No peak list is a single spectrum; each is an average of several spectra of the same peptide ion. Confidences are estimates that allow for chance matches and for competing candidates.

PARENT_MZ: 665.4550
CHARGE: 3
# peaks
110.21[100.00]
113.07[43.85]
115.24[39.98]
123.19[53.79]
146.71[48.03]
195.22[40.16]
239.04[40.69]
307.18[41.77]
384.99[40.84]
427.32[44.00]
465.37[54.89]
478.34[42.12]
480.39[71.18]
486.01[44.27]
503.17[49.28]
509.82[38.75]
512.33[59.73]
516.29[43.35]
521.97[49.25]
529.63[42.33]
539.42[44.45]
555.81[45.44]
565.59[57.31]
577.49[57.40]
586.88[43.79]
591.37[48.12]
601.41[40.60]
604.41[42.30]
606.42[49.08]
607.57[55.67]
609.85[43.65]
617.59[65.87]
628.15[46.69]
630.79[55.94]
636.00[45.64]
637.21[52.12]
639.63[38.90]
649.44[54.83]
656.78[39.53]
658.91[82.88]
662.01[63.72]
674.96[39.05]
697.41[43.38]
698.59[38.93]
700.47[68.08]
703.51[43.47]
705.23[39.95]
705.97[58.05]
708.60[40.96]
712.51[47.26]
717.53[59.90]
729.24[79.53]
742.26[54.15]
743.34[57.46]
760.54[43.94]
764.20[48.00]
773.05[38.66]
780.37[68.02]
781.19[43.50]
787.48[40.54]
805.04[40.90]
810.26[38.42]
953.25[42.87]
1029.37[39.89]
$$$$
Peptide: LVILGILLLLVIIASFKR
Probability correct: 0.60
Other candidates: something unlisted 0.40
Labelled peaks:
- 637.21: y11(2+)
- 773.05: b15(2+)

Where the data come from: Origin (species): Zea mays. Peptide fragmentation: HCD. Fragment masses are of low resolution, good to about 0.5 m/z.